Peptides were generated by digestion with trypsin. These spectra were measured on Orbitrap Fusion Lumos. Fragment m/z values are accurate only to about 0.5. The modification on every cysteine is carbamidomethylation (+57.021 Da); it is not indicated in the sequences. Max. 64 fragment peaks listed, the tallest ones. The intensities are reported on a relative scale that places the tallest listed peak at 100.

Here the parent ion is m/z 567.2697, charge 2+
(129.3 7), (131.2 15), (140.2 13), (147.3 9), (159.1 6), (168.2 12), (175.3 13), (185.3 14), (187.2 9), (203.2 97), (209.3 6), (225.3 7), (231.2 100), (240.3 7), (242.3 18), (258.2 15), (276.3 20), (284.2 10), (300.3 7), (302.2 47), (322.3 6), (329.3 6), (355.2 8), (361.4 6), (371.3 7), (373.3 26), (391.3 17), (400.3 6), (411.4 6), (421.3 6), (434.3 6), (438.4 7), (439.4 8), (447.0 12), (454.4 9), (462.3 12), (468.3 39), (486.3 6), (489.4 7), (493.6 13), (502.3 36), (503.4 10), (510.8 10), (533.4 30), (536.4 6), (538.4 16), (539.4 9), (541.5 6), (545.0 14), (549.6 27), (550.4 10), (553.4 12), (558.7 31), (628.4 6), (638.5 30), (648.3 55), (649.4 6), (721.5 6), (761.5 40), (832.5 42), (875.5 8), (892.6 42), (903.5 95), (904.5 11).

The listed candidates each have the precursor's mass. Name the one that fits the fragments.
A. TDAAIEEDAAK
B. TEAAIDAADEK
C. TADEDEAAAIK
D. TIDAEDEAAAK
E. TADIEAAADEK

It's B: TEAAIDAADEK. Totals of matched b and y ions: 2 for A, 13 for B, 1 for C, 3 for D and 6 for E.

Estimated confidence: confident
Assignments:
147.3: y1 +K
276.3: y2 +E
391.3: y3 +D
462.3: y4 +A
533.4: y5 +A
648.3: y6 +D
761.5: y7 +I
832.5: y8 +A
903.5: y9 +A
231.2: b2 +TE
302.2: b3 +A
373.3: b4 +A
486.3: b5 +I
129.3: y1-H2O
284.2: b3-H2O
355.2: b4-H2O
468.3: b5-H2O
203.2: a2
258.2: y2-H2O or y5-H2O^2
558.7: precursor-H2O^2
649.4: y6 M+1
904.5: y9 M+1